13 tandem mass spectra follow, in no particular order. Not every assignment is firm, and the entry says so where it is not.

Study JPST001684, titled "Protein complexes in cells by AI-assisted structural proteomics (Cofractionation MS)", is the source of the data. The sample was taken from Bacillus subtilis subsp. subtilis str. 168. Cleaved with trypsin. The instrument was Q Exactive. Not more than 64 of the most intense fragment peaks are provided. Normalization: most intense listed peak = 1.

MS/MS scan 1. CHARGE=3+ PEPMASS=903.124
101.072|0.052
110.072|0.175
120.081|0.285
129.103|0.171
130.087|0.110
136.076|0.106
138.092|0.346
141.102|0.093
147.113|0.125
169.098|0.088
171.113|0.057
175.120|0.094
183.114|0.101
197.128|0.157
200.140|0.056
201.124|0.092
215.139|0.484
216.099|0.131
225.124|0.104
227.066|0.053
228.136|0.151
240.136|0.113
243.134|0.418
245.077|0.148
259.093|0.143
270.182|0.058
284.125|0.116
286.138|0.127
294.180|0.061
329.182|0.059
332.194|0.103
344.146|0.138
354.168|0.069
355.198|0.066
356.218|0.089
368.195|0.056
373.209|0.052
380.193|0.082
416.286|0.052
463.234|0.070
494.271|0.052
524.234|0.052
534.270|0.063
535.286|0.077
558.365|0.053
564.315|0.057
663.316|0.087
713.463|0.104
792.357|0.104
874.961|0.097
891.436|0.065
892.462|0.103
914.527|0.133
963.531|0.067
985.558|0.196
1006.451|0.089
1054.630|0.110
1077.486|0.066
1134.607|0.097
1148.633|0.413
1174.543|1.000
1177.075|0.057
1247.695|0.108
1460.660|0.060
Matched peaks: no ion series assigned
Best hit: no reliable match
Precursor neutral mass: 2706.350 Da

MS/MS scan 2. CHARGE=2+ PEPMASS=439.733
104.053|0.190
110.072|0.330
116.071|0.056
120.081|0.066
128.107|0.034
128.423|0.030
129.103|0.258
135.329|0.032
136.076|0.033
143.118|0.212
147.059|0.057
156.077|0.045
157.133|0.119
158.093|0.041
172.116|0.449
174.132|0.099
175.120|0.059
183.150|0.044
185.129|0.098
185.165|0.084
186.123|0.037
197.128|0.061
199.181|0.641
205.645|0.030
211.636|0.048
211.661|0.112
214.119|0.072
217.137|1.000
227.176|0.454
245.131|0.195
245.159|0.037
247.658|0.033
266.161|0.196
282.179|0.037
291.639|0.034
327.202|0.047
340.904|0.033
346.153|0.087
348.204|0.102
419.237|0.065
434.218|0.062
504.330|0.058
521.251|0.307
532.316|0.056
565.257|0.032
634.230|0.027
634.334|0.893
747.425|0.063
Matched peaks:
y3+ +AC[+71.0371]R[+14.0157] 434.22
y4+ +S 521.25
y5+ +L 634.33
y6+ +I 747.43
b2+ +MI 245.13
y2-NH3+ 346.15
a2+ 217.14
Imm-M 104.05
Best hit: MILSAC[+71.0371]R[+14.0157]
Match probability: 25%
Could also be: something unlisted, 75%
Precursor neutral mass: 877.451 Da

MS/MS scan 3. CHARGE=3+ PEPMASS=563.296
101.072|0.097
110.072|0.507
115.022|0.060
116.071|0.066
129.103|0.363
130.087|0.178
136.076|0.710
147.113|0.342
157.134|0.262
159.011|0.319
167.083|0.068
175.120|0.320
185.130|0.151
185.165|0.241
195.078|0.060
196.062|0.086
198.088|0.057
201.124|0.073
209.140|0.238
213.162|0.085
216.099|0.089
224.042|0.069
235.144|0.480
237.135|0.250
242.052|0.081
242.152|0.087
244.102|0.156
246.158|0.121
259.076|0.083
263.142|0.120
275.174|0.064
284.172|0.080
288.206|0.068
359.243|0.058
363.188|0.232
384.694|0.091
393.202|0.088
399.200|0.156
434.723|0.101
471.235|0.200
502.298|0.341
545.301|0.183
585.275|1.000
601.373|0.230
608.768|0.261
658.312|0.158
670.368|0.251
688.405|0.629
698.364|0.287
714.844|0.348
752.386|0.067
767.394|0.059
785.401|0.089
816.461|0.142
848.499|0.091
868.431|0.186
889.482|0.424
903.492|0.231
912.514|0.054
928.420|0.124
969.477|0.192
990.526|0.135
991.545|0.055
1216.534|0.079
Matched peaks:
y1+ +R 175.12
y2+ +A 246.16
y3+ +I 359.24
y4+ +E(+14.02) 502.30
y5+ +V 601.37
y6+ +S 688.41
y7+ +Q 816.46
y8+ +S 903.49
y9+ +S 990.53
b4+ 471.24
b5+ +N 585.28
b6+ +I 698.36
b7+ +S 785.40
b7++ 393.20
b7-H2O+ 767.39
b7-NH3++ 384.69
a6+ 670.37
Imm-Q 101.07
Best hit: RNAENISSQSVE(+14.02)IAR
Match probability: 90%
PTMs: methylation on E12
Elemental formula: C68H118N24O26
Monoisotopic mass: 1686.8649 Da
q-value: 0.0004
Protein match: Uncharacterized protein YceH (yceH, O34833)
Organism: Bacillus subtilis
Precursor neutral mass: 1686.866 Da
Order not shown by the fragments: R1-E4

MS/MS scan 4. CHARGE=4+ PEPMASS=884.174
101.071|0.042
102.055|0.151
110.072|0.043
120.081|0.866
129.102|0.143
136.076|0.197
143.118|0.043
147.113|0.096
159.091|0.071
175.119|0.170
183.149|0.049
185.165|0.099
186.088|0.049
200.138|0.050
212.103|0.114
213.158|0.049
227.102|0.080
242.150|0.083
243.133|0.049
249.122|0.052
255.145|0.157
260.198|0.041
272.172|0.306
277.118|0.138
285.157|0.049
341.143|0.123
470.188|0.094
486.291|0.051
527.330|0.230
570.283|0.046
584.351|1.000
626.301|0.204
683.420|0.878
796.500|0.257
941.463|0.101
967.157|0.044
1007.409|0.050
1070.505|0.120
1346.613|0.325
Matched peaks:
y1+ +R 175.12
y2+ +P 272.17
y5+ +GVV 527.33
y6+ +G 584.35
y7+ +V 683.42
y8+ +I 796.50
b2+ +GQ 186.09
b6+ 626.30
b8+ +W(+15.99)I 941.46
b9+ +E 1070.51
b11+ +FE 1346.61
y2-NH3+ 255.15
internal IV-CO 185.17
internal PN 212.10
internal IV 213.16
internal EP 227.10
internal IE 243.13
internal EF-CO 249.12
internal EF 277.12
internal EPN 341.14
internal EPNE 470.19
Imm-Q 101.07
Imm-E 102.06
Imm-H 110.07
Imm-F 120.08
Imm-W 159.09
Best hit: GQFGHVW(+15.99)IEFEPNEEGAGFEFENAIVGGVVPR
Match probability: 35%
Could also be: something unlisted, 65%
Precursor neutral mass: 3532.667 Da

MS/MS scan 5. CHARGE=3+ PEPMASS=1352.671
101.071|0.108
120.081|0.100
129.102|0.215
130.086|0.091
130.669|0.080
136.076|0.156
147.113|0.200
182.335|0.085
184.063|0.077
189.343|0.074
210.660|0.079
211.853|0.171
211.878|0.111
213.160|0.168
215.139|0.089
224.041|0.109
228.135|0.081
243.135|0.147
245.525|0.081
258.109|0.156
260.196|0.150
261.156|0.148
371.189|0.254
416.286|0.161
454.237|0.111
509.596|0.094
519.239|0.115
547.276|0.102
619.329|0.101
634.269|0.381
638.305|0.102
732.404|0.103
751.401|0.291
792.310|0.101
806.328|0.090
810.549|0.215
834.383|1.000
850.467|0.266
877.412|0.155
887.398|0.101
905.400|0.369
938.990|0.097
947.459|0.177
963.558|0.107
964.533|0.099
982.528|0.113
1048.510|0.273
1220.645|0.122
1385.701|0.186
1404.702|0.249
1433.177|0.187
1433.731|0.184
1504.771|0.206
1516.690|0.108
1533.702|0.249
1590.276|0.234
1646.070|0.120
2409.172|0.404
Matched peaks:
y1+ +K 147.11
y2+ +N 261.16
y4+ +EE 519.24
y5+ +D 634.27
y7+ +TV 834.38
y8+ +I 947.46
y9+ +T 1048.51
y12+ +NEL 1404.70
y13+ +E 1533.70
b8+ 792.31
b9+ +L 905.40
b23+ 2409.17
y1-H2O+ 129.10
y1-NH3+ 130.09
y13-NH3+ 1516.69
b9-H2O+ 887.40
internal IV 213.16
internal LT 215.14
internal QV 228.14
internal IE 243.14
internal EQ 258.11
internal IEQ 371.19
Imm-Q 101.07
Imm-Y 136.08
Best hit: VYGDDGGQLPPKEADIVIEQVNAIENELTITVDEENK as its M+1 isotope
Match probability: 75%
Could also be: VYGDDGGQLPPKEADIVIEQVN(+0.98)AIENELTITVDEENK, 10%; something unlisted, 15%
Either deamidation, or the instrument picked a heavier isotope.
Protein match: Phosphoglucomutase (pgcA, P18159)
Organism: Bacillus subtilis
Precursor neutral mass: 4054.991 Da (M+1 peak)

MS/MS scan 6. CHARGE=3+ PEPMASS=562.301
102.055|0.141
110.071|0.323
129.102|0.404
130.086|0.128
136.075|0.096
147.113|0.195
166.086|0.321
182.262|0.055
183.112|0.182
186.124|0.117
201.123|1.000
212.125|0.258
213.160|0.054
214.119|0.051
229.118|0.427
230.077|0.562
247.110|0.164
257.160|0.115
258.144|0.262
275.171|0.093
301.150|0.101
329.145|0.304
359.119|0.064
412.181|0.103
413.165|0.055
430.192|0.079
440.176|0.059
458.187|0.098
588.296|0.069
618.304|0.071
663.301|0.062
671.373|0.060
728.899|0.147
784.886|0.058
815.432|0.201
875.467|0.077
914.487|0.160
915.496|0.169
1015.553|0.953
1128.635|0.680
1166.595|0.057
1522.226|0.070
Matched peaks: no ion series assigned
Best hit: unidentified
Precursor neutral mass: 1683.881 Da

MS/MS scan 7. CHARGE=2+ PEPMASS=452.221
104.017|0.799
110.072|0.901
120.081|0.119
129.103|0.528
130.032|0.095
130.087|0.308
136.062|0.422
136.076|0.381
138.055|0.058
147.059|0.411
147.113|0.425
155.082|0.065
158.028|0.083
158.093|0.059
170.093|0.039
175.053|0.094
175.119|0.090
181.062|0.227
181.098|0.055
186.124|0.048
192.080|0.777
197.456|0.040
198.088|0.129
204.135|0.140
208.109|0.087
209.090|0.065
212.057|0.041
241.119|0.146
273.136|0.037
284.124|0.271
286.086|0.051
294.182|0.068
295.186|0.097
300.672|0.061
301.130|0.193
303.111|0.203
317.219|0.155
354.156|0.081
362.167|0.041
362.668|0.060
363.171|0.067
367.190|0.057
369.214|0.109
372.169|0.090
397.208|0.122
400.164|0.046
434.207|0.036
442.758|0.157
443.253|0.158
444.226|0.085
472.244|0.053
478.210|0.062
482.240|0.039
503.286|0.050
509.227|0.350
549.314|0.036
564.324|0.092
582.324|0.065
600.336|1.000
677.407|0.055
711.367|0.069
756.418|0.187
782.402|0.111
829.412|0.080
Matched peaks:
y1+ +K 147.11
y2+ +G 204.14
y3+ +I 317.22
y5+ +GE 503.29
y6+ +P 600.34
y6++ 300.67
b2+ +C[+71.0371]Q 303.11
b3+ +P 400.16
y1-H2O+ 129.10
y1-NH3+ 130.09
y2-H2O+ 186.12
y6-H2O+ 582.32
y7-NH3+ 711.37
b2-NH3+ 286.09
a1+ 147.06
a3+ 372.17
internal PGE 284.12
internal PGEI 397.21
Best hit: C[+71.0371]QPGEIGK as its M+1 isotope
Match probability: 60%
Could also be: something unlisted, 40%
Precursor neutral mass: 902.427 Da (M+1 peak)

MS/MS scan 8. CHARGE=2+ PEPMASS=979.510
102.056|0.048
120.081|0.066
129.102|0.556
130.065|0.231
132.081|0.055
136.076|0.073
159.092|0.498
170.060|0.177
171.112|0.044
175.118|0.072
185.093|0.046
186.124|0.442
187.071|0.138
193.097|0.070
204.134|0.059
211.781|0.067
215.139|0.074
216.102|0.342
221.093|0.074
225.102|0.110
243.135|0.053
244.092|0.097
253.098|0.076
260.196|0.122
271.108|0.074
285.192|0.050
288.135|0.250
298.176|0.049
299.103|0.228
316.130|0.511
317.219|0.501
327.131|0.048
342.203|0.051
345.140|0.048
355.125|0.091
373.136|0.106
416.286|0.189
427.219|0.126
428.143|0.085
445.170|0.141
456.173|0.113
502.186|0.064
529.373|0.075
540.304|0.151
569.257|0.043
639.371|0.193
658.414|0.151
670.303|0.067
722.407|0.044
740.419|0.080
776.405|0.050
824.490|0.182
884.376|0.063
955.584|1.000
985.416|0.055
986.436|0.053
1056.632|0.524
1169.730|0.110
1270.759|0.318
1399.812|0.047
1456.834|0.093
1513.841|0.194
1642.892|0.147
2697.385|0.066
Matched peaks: no ion series assigned
Best hit: not identified
Precursor neutral mass: 1957.005 Da

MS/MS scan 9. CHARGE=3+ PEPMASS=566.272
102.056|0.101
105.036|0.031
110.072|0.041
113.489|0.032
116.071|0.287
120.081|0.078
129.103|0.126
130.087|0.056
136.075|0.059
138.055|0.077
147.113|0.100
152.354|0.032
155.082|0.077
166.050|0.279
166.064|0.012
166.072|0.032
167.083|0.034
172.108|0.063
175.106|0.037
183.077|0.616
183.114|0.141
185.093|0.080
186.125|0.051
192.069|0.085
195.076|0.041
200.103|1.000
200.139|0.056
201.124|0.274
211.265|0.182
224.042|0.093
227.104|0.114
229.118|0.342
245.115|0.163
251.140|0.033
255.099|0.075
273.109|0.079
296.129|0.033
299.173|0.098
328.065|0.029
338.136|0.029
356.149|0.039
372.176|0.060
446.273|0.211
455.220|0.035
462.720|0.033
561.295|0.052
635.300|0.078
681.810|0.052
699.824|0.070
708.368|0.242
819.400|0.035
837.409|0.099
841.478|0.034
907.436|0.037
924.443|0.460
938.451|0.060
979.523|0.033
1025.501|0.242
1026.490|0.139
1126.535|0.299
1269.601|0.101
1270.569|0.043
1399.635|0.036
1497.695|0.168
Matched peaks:
y1+ +K 147.11
y3+ +RE(+14.02) 446.27
y4+ +D 561.30
y5+ +F 708.37
y6+ +E 837.41
y7+ +S 924.44
y7++ 462.72
y8+ +T 1025.50
y9+ +T 1126.54
y10+ +E(+14.02) 1269.60
y10++ 635.30
y11++ +E 699.82
y12+ +V 1497.70
b2+ +AQ 200.10
b3+ +V 299.17
y1-H2O+ 129.10
y1-NH3+ 130.09
y6-H2O+ 819.40
b2-NH3+ 183.08
a2+ 172.11
internal VE-CO 201.12
internal E(+14.02)T-H2O 227.10
internal VE 229.12
internal E(+14.02)T 245.12
internal EE(+14.02)-H2O 255.10
internal EE(+14.02) 273.11
internal VEE(+14.02) 372.18
Imm-E 102.06
Imm-F 120.08
Best hit: AQVEE(+14.02)TTSEFDRE(+14.02)K
Match probability: 50%
Could also be: AQVEE(+14.02)TTSEFDR(+14.02)EK, 35%
Same sequence; the site is what is uncertain.
Protein match: Chaperonin GroEL (groEL, P28598)
Organism: Bacillus subtilis
Precursor neutral mass: 1695.794 Da

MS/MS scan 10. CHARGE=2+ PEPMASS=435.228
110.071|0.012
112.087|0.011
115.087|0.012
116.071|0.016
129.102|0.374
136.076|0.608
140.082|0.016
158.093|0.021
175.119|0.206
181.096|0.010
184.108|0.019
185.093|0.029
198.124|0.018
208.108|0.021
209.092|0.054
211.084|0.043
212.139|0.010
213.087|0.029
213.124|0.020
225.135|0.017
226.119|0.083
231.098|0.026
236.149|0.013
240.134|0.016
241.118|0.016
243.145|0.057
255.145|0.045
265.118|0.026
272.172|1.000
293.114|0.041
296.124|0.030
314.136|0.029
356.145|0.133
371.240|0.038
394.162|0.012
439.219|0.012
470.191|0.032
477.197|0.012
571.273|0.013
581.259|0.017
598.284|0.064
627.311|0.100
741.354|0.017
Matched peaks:
y1+ +R 175.12
y2+ +P 272.17
y5+ +PE(+14.02)D 627.31
y6+ +N 741.35
b2+ +KN 243.15
b5+ +PE(+14.02)D 598.28
y1-NH3+ 158.09
y2-NH3+ 255.15
b2-H2O+ 225.14
b2-NH3+ 226.12
b5-NH3+ 581.26
internal DP-CO 185.09
internal DP 213.09
internal PE(+14.02)-CO 213.12
internal PE(+14.02) 241.12
internal PE(+14.02)D 356.15
internal NPE(+14.02)D 470.19
Imm-R-NH3 112.09
Best hit: KNPE(+14.02)DPR
Match probability: 55%
Could also be: KNPED(+14.02)PR, 30%
Same sequence; the site is what is uncertain.
Protein match: Lysine--tRNA ligase (lysS, P37477)
Organism: Bacillus subtilis
Precursor neutral mass: 868.441 Da

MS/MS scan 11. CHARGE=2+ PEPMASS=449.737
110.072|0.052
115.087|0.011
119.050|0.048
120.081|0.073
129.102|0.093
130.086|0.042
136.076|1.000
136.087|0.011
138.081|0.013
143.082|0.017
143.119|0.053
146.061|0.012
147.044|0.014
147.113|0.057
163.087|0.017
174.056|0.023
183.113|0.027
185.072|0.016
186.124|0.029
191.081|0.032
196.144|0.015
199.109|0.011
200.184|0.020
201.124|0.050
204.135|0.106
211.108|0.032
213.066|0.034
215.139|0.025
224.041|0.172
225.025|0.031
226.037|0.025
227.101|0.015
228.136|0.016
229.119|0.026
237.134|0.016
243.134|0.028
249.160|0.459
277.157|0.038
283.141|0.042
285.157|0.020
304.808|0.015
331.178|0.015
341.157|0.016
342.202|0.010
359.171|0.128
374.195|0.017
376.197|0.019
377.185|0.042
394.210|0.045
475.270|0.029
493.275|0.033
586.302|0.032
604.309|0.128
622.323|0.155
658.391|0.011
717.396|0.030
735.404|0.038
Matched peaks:
y1+ +K 147.11
y2+ +G 204.14
y3+ +W(+3.99) 394.21
y4+ +V 493.28
y5+ +E 622.32
y6+ +I 735.40
b2+ +YI 277.16
y1-H2O+ 129.10
y1-NH3+ 130.09
y2-H2O+ 186.12
y3-H2O+ 376.20
y3-NH3+ 377.19
y4-H2O+ 475.27
y5-H2O+ 604.31
y6-H2O+ 717.40
a2+ 249.16
internal EV-CO 201.12
internal EV-H2O 211.11
internal IE-CO 215.14
internal EV 229.12
internal IE 243.13
internal IEV 342.20
Imm-Y 136.08
Best hit: YIEVW(+3.99)GK
Match probability: 90%
PTMs: oxidation to kynurenine on W5
Elemental formula: C43H63N9O12
Monoisotopic mass: 897.4596 Da
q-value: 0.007
Protein match: NADPH-dependent 7-cyano-7-deazaguanine reductase (queF, O31678)
Organism: Bacillus subtilis
Precursor neutral mass: 897.459 Da
Order not shown by the fragments: none

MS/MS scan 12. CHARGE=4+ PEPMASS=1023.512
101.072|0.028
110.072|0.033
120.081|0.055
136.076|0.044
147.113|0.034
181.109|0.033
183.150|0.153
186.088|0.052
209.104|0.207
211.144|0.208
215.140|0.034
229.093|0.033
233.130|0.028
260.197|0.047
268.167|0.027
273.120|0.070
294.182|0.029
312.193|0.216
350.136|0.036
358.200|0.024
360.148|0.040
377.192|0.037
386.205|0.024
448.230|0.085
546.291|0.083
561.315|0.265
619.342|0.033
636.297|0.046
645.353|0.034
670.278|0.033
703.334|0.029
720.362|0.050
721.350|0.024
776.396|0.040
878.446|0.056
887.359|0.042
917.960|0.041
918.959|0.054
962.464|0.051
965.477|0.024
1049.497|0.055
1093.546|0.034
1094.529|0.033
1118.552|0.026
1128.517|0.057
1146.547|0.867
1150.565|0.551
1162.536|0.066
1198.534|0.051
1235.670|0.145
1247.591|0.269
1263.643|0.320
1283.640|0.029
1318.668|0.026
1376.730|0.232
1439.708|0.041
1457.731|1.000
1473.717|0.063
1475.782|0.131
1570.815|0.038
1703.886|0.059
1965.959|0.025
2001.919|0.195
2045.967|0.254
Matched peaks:
y1+ +K 147.11
y2+ +I 260.20
y5+ +NGD 546.29
y6+ +V 645.35
y7+ +M 776.40
y9+ +GE 962.46
y10+ +S 1049.50
y11+ +P 1146.55
y12+ +T 1247.59
y14+ +PL 1457.73
y15+ +I 1570.82
b2+ +HA 209.10
b4+ +PA 377.19
b5+ +A 448.23
b6+ +I 561.32
b8++ +GP 358.20
b9+ +Y 878.45
b10+ +S 965.48
b11+ +Q 1093.55
b12+ +G 1150.57
b13+ +I 1263.64
b14+ +I 1376.73
b15+ +V 1475.78
b17+ +NN 1703.89
y14-H2O+ 1439.71
y14-H2O++ 720.36
a2+ 181.11
internal IP-CO 183.15
internal QG 186.09
internal IP 211.14
internal LT 215.14
internal NN 229.09
internal IGP 268.17
internal SQG 273.12
internal PLT-H2O 294.18
internal PLT 312.19
internal SQGI 386.21
Imm-Q 101.07
Imm-H 110.07
Imm-F 120.08
Imm-Y 136.08
Best hit: HAPAAIGPYSQGIIVNNM(+15.99)FYSSGQIPLTPSGEMVNGDIK as its M+1 isotope
Match probability: 95%
PTMs: oxidation on M18
Elemental formula: C181H281N47O57S2
Monoisotopic mass: 4088.9976 Da
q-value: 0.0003
Protein match: 2-iminobutanoate/2-iminopropanoate deaminase (ridA, P37552)
Organism: Bacillus subtilis
Precursor neutral mass: 4090.019 Da (M+1 peak)
Order not shown by the fragments: H1-A2, P3-A4, G7-P8, M18-Q24, P26-L27, G31-E32, N35-D37

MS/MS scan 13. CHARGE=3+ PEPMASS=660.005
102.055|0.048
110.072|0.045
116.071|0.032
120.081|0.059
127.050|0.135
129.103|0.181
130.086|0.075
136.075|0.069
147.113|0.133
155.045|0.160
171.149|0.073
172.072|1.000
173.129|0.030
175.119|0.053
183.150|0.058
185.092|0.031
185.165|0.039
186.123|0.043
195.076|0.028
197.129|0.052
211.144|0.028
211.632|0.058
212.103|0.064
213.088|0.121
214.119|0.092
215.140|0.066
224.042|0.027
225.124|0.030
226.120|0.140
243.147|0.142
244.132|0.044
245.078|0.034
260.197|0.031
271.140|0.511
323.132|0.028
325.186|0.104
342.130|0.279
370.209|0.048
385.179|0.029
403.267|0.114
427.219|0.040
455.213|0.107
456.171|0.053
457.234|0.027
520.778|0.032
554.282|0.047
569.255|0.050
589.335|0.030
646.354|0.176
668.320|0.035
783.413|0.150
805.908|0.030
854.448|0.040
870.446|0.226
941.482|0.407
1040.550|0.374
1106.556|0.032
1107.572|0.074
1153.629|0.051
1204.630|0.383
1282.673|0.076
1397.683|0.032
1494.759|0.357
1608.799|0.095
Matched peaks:
y1+ +R 175.12
y5+ 589.34
y6+ +G 646.35
y7+ +H 783.41
y8+ +S 870.45
y9+ +A 941.48
y10+ +V 1040.55
y10++ 520.78
y11+ +I 1153.63
y12+ +E 1282.67
y14+ +PD 1494.76
y15+ +N 1608.80
b2+ +GN 172.07
b3+ +V 271.14
b4+ +V 370.21
y3-H2O++ 186.12
b2-NH3+ 155.05
a3+ 243.15
internal PD-CO 185.09
internal TL-H2O 197.13
internal NP 212.10
internal PD 213.09
internal NV 214.12
internal TL 215.14
internal DE 245.08
internal PDE 342.13
internal PDEI 455.21
internal NPDE 456.17
internal PDEIV 554.28
Imm-E 102.06
Imm-H 110.07
Best hit: GNVVNPDEIVASHGAD(+14.02)TLR
Match probability: 60%
Could also be: GNVVNPDEIVASHGADTLR(+14.02), 15%; something unlisted, 25%
Same sequence; the site is what is uncertain.
Precursor neutral mass: 1976.993 Da